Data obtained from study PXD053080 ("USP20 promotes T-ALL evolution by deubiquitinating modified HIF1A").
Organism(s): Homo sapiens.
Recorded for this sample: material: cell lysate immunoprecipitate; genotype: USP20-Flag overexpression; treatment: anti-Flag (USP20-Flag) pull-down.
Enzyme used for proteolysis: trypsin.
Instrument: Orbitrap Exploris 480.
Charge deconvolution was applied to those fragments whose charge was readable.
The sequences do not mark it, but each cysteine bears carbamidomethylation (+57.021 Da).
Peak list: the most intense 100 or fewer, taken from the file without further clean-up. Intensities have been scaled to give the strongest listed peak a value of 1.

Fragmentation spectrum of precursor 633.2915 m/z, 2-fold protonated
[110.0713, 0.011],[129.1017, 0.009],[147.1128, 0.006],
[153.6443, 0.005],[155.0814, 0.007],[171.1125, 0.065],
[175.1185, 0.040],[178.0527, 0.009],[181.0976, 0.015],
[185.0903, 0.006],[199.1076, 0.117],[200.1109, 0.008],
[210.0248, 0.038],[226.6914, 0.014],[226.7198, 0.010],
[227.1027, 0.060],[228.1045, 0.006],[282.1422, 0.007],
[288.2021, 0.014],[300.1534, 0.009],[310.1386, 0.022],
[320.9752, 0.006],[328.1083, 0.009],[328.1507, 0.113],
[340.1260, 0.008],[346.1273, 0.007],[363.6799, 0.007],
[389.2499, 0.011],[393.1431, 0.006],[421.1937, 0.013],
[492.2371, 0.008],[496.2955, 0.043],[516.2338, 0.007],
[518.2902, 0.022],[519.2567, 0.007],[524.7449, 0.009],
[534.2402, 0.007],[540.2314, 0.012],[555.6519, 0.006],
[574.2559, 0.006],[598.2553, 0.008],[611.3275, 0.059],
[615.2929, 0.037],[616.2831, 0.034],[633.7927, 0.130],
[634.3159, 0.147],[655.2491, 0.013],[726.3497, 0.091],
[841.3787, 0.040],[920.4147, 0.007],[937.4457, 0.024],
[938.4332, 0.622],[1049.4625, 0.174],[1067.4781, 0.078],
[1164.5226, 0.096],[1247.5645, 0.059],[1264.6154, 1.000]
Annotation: 938.4332: y8; 1049.4625: y9-H2O; 199.1076: b2; 328.1507: b3; 1164.5226: y10; 726.3497: y6; 1067.4781: y9; 171.1125: a2; 227.1027: int. PE; 611.3275: y5; 496.2955: y4; 841.3787: y7; 175.1185: y1; 310.1386: b3-H2O; 181.0976: b2-H2O; 288.2021: y2; 655.2491: b6; 421.1937: y7^2+; 540.2314: b5; 110.0713: Imm-H; 300.1534: a3; 200.1109: b2 iso1; 534.2402: y9^2+; 363.6799: y6^2+; 920.4147: y8-H2O; 228.1045: int. PE iso1; 574.2559: y10-NH3^2+
Proposed peptide: TPEPDN(+0.98)DAHLR
How sure: very high
Modified residues: deamidation on N6; Chemical formula: C52H80N16O21; Share of listed intensity explained: 51%; Bonds covered: 9 of 10; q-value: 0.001; From protein: Ubiquitin carboxyl-terminal hydrolase 20 (USP20, Q9Y2K6); Observed mass: 1264.568 Da; Order not shown by the fragments: A8-H9